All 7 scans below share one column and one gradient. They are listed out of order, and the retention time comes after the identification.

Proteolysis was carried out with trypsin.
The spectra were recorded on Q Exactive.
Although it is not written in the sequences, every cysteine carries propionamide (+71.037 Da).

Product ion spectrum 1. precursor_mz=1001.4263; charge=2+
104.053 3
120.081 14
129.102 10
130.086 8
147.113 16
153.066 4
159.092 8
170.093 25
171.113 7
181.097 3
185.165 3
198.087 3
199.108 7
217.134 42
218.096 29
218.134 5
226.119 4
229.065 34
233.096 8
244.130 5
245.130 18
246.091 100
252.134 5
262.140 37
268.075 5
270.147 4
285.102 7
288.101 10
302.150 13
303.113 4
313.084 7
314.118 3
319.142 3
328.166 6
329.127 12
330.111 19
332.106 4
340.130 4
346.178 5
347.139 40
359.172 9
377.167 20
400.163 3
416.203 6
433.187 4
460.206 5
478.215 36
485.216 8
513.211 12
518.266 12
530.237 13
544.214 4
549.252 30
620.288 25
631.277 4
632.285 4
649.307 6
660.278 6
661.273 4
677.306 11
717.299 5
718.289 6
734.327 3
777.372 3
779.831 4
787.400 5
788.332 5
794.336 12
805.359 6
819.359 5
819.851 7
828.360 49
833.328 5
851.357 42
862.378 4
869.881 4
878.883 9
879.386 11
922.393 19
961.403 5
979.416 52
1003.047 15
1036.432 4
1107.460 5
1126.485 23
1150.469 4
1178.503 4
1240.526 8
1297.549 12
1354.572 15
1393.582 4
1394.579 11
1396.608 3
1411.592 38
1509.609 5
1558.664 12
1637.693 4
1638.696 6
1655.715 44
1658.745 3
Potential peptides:
1. NMTPFGGGNFGAGCAATDDK	0.99
Fragment matches:
147.113 y1
262.140 y2
377.167 y3
478.215 y4
549.252 y5
620.288 y6
794.336 y7
851.357 y8
922.393 y9
979.416 y10
1126.485 y11
1240.526 y12
1297.549 y13
1354.572 y14
1411.592 y15
1558.664 y16
779.831 y16²⁺
1655.715 y17
828.360 y17²⁺
878.883 y18²⁺
246.091 b2
347.139 b3
129.102 y1-H2O
130.086 y1-NH3
244.130 y2-H2O
460.206 y4-H2O
961.403 y10-H2O
1393.582 y15-H2O
1637.693 y17-H2O
1638.696 y17-NH3
819.359 y17-H2O²⁺
819.851 y17-NH3²⁺
869.881 y18-H2O²⁺
229.065 b2-NH3
329.127 b3-H2O
330.111 b3-NH3
218.096 a2
319.142 a3
171.113 TP-CO internal
181.097 TP-H2O internal
199.108 TP internal
217.134 PF-CO internal
233.096 MT internal
245.130 PF internal
302.150 PFG internal
303.113 AGC internal
328.166 TPF-H2O internal
332.106 TDD internal
346.178 TPF internal
359.172 PFGG internal
530.237 PFGGGN internal
104.053 M immonium
120.081 F immonium
879.386 y18²⁺ isotope
Retention time: 34.5 min

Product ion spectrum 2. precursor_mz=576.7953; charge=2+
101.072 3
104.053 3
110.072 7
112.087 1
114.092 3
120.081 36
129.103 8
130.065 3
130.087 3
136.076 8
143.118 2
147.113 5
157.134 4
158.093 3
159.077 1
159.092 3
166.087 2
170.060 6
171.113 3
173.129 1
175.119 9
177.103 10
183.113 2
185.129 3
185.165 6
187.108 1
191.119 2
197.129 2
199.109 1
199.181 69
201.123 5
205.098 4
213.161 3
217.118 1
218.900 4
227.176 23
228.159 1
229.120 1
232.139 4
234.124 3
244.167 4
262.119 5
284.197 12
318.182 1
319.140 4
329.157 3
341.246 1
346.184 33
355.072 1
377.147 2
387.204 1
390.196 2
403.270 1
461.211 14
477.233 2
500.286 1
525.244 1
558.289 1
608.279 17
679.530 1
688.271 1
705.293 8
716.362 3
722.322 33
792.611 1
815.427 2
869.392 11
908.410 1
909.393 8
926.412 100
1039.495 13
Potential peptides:
1. LLGFNFDNGR	0.99
Fragment matches:
175.119 y1
232.139 y2
346.184 y3
461.211 y4
608.279 y5
722.322 y6
869.392 y7
926.412 y8
1039.495 y9
227.176 b2
284.197 b3
158.093 y1-NH3
329.157 y3-NH3
705.293 y6-NH3
908.410 y8-H2O
909.393 y8-NH3
199.181 a2
143.118 LG-CO internal
171.113 LG internal
177.103 GF-CO internal
205.098 GF internal
234.124 FN-CO internal
262.119 FN internal
318.182 LGF internal
319.140 GFN internal
377.147 NFD internal
112.087 R-NH3 immonium
120.081 F immonium
Retention time: 43.2 min

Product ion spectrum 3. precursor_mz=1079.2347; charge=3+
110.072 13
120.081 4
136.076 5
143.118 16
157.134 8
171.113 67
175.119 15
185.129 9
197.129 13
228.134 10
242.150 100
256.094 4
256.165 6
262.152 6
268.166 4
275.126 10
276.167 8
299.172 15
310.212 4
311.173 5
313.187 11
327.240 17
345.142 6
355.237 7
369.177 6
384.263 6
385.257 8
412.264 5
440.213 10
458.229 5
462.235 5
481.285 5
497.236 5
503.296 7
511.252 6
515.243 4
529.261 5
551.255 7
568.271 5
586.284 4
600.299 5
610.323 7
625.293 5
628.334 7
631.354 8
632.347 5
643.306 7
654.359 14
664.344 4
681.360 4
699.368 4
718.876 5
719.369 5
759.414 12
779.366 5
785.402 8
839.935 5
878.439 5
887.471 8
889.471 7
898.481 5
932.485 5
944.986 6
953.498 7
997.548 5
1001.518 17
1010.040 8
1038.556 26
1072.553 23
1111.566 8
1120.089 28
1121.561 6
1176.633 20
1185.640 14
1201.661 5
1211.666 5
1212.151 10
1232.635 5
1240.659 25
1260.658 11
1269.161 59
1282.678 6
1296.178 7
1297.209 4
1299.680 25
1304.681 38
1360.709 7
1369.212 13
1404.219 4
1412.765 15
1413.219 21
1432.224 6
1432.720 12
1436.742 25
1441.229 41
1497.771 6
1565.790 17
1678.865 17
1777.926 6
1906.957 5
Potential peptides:
1. VAALGSEAGGALYGLQVLEHNLANQQQNITR	0.99
Fragment matches:
175.119 y1
276.167 y2
503.296 y4
631.354 y5
759.414 y6
887.471 y7
1001.518 y8
1072.553 y9
1185.640 y10
1299.680 y11
1436.742 y12
718.876 y12²⁺
1565.790 y13
1678.865 y14
839.935 y14²⁺
1777.926 y15
889.471 y15²⁺
953.498 y16²⁺
1010.040 y17²⁺
1038.556 y18²⁺
1120.089 y19²⁺
1176.633 y20²⁺
1212.151 y21²⁺
1240.659 y22²⁺
1269.161 y23²⁺
1304.681 y24²⁺
1369.212 y25²⁺
1441.229 y27²⁺
1497.771 y28²⁺
171.113 b2
242.150 b3
355.237 b4
412.264 b5
628.334 b7
699.368 b8
997.548 b12
944.986 y16-NH3²⁺
1111.566 y19-NH3²⁺
1260.658 y23-NH3²⁺
1296.178 y24-NH3²⁺
1360.709 y25-NH3²⁺
1404.219 y26-NH3²⁺
1432.224 y27-H2O²⁺
1432.720 y27-NH3²⁺
481.285 b6-H2O
610.323 b7-H2O
681.360 b8-H2O
143.118 a2
327.240 a4
384.263 a5
157.134 AL-CO internal
185.129 AL internal
228.134 QV internal
256.165 AAL internal
299.172 GLQ internal
313.187 AALG internal
345.142 GSEA internal
462.235 YGLQ internal
110.072 H immonium
136.076 Y immonium
Retention time: 54.7 min

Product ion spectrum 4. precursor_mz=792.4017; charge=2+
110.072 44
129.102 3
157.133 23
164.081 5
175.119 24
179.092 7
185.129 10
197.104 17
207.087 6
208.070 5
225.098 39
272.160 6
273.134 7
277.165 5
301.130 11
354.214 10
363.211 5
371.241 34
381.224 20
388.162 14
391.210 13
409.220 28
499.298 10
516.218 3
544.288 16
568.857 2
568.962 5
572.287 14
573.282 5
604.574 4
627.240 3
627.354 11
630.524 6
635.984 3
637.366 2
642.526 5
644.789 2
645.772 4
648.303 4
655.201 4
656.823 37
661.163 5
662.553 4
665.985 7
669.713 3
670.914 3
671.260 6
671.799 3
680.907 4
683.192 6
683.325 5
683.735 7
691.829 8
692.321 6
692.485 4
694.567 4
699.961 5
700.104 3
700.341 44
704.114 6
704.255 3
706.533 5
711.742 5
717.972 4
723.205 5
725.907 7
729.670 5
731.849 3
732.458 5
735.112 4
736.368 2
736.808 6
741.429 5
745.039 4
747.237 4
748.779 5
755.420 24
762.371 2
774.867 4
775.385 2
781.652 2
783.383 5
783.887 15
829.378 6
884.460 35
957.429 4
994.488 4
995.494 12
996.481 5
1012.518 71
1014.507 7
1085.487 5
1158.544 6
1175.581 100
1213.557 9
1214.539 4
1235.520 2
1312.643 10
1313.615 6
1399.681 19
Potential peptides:
1. AISHYQEQQQPVR	0.99
Fragment matches:
175.119 y1
371.241 y3
499.298 y4
627.354 y5
755.420 y6
884.460 y7
1012.518 y8
1175.581 y9
1312.643 y10
656.823 y10²⁺
1399.681 y11
185.129 b2
272.160 b3
409.220 b4
572.287 b5
700.341 b6
829.378 b7
957.429 b8
1085.487 b9
1213.557 b10
354.214 y3-NH3
995.494 y8-NH3
1158.544 y9-NH3
648.303 y10-NH3²⁺
691.829 y11-NH3²⁺
391.210 b4-H2O
683.325 b6-NH3
157.133 a2
381.224 a4
544.288 a5
783.383 prec-H2O²⁺
783.887 prec-NH3²⁺
197.104 SH-CO internal
207.087 SH-H2O internal
225.098 SH internal
273.134 HY-CO internal
301.130 HY internal
388.162 SHY internal
516.218 SHYQ internal
110.072 H immonium
Retention time: 16.9 min

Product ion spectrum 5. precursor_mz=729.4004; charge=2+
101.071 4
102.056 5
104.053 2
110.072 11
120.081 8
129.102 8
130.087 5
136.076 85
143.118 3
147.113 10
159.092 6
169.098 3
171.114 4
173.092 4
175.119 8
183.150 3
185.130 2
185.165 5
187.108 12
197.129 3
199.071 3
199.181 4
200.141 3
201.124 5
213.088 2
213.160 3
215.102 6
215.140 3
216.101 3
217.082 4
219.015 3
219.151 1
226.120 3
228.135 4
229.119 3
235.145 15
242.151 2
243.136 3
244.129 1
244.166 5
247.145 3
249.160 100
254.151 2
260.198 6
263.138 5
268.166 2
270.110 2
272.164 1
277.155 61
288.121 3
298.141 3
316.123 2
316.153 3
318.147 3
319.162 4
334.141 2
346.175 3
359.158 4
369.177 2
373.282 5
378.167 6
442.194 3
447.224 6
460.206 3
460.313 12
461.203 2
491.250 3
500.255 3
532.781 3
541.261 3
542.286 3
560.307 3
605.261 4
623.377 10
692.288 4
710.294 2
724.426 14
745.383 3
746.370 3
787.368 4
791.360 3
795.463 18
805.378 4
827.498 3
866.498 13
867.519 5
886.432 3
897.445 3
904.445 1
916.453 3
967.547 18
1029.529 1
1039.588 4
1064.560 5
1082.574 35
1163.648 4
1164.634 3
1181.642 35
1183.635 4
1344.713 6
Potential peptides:
1. IYVDTAATYSLLK	0.99
Fragment matches:
147.113 y1
260.198 y2
373.282 y3
460.313 y4
623.377 y5
724.426 y6
795.463 y7
866.498 y8
967.547 y9
1082.574 y10
1181.642 y11
1344.713 y12
277.155 b2
491.250 b4
129.102 y1-H2O
130.087 y1-NH3
1064.560 y10-H2O
532.781 y10-H2O²⁺
249.160 a2
173.092 TA internal
187.108 VD-CO internal
199.071 DT-H2O internal
201.124 SL internal
215.102 VD internal
217.082 DT internal
226.120 TAA-H2O internal
235.145 YV-CO internal
244.129 TAA internal
263.138 YV internal
270.110 DTA-H2O internal
288.121 DTA internal
298.141 VDT-H2O internal
316.153 VDT internal
359.158 DTAA internal
378.167 YVD internal
136.076 Y immonium
Retention time: 41.4 min

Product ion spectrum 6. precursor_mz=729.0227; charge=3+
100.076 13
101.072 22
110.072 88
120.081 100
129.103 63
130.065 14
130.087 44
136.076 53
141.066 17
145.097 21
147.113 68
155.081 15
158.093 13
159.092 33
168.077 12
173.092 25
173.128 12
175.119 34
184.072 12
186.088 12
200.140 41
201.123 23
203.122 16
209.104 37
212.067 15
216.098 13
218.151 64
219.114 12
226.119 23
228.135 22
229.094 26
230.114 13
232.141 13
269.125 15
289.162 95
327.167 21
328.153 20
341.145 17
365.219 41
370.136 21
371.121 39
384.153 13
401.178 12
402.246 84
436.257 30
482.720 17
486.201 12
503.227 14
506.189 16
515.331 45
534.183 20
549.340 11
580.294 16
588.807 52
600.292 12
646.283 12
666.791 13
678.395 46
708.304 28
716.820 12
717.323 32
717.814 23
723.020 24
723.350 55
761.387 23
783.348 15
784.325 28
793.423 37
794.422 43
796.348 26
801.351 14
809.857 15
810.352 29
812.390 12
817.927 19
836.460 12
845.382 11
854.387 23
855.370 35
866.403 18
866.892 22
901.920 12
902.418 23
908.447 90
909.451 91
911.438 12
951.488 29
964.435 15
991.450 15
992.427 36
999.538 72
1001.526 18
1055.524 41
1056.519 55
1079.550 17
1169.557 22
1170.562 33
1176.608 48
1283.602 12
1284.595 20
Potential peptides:
1. QGSDYLHAHPQDTWLAFAK	0.99
Fragment matches:
147.113 y1
218.151 y2
365.219 y3
436.257 y4
549.340 y5
951.488 y8
1079.550 y9
1176.608 y10
588.807 y10²⁺
761.387 y13²⁺
817.927 y14²⁺
186.088 b2
801.351 b7
401.178 b7²⁺
129.103 y1-H2O
130.087 y1-NH3
200.140 y2-H2O
201.123 y2-NH3
580.294 y10-NH3²⁺
168.077 b2-H2O
370.136 b4-H2O
371.121 b4-NH3
534.183 b5-NH3
646.283 b6-H2O
783.348 b7-H2O
784.325 b7-NH3
854.387 b8-H2O
855.370 b8-NH3
992.427 b9-NH3
666.791 b12-NH3²⁺
716.820 b13-H2O²⁺
809.857 b14-H2O²⁺
810.352 b14-NH3²⁺
866.403 b15-H2O²⁺
866.892 b15-NH3²⁺
901.920 b16-H2O²⁺
902.418 b16-NH3²⁺
101.072 a1
158.093 a2
723.020 prec-H2O³⁺
723.350 prec-NH3³⁺
209.104 HA internal
219.114 AF internal
226.119 PQ internal
341.145 PQD internal
110.072 H immonium
120.081 F immonium
136.076 Y immonium
159.092 W immonium
Retention time: 39.5 min

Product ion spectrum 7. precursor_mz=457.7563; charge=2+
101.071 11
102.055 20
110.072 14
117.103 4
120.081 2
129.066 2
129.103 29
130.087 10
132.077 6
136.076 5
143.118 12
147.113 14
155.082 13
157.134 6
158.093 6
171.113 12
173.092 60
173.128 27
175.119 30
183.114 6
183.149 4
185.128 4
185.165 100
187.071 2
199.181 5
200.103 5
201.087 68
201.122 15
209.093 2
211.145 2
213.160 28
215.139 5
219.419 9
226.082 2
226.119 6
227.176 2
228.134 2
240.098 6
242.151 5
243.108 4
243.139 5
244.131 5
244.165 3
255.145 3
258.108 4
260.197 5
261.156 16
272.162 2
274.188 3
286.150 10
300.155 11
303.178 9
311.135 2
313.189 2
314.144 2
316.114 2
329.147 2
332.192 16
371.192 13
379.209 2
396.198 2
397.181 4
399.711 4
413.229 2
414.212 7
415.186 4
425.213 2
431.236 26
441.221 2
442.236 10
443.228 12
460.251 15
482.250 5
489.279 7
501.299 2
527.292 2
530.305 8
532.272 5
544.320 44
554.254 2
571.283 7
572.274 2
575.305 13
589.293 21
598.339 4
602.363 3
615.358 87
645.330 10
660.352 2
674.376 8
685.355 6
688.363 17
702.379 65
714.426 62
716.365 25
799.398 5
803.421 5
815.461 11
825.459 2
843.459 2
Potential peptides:
1. AEVALQQR	0.99
Fragment matches:
175.119 y1
303.178 y2
431.236 y3
544.320 y4
615.358 y5
714.426 y6
201.087 b2
300.155 b3
371.192 b4
158.093 y1-NH3
286.150 y2-NH3
414.212 y3-NH3
527.292 y4-NH3
825.459 y7-H2O
413.229 y7-H2O²⁺
173.092 a2
272.162 a3
313.189 ALQ internal
101.071 Q immonium
102.055 E immonium
Retention time: 18.1 min